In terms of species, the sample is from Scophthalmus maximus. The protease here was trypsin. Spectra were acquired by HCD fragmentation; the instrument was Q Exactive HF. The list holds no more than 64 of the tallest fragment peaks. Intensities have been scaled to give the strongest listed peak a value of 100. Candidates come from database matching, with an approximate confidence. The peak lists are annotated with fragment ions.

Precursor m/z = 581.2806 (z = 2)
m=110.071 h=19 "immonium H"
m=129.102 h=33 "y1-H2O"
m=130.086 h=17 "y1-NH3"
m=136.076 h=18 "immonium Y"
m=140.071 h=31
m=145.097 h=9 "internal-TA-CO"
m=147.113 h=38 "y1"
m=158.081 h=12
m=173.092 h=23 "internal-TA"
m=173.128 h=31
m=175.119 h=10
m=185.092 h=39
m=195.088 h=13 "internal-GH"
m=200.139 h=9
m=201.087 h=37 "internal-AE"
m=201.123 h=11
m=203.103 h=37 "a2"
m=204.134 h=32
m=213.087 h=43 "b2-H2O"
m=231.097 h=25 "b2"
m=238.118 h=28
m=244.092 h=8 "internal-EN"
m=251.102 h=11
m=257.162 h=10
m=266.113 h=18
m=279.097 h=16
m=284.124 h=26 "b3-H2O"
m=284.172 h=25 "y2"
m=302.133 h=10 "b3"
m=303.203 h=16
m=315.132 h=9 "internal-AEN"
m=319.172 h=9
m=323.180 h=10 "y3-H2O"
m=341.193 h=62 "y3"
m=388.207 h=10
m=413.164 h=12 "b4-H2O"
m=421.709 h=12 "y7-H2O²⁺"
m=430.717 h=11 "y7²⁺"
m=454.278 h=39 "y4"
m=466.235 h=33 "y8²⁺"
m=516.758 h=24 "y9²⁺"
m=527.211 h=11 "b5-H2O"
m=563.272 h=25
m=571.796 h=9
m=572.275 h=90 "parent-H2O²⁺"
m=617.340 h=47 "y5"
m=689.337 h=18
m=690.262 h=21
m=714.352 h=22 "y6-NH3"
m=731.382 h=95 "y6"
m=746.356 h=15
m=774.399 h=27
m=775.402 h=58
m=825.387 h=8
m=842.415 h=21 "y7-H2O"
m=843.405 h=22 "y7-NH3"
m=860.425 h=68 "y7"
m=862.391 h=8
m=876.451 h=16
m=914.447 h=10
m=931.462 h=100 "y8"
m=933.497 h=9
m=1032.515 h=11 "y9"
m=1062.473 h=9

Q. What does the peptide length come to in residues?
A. 10 residues long.

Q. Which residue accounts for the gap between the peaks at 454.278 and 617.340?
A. The residue matching the gap of 163.062 is tyrosine (Y), residue mass 163.063.

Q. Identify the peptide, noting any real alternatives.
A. ETAENYLGHK
Reliability: very strong, 99%
Other possibilities: none found

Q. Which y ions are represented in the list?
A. y1, y2, y3, y4, y5, y6, y7, y8 and y9.

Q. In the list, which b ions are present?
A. b2 and b3.